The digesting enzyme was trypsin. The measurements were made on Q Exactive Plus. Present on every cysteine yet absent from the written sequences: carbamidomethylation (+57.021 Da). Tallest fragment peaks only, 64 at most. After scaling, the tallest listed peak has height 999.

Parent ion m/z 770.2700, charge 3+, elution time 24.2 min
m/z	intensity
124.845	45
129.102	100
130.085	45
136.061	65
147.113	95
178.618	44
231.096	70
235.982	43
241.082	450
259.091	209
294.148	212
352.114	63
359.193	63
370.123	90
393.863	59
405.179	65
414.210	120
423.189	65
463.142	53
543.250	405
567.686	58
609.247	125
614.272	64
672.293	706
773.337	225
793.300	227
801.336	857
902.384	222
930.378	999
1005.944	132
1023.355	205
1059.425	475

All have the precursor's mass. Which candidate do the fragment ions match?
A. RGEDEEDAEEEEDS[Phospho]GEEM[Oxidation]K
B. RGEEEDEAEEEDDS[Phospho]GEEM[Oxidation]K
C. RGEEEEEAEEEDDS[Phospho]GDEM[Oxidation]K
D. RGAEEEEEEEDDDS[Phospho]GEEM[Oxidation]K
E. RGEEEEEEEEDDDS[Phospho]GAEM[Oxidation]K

D, which is RGAEEEEEEEDDDS[Phospho]GEEM[Oxidation]K. b and y ion matches: 4 for A, 4 for B, 5 for C, 10 for D and 3 for E.

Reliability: 99%
Annotation: y1-H2O 129.102; y1-NH3 130.085; y1 147.113; internal-EE-CO 231.096; internal-EE-H2O 241.082; internal-EE 259.091; y2 294.148; y3-CH4SO 359.193; y3-H2O 405.179; b4 414.210; y3 423.189; b5 543.250; y5 609.247; b6 672.293; a7 773.337; y7-H3PO4 793.300; b7 801.336; a8 902.384; b8 930.378; y9-H3PO4 1023.355; b9 1059.425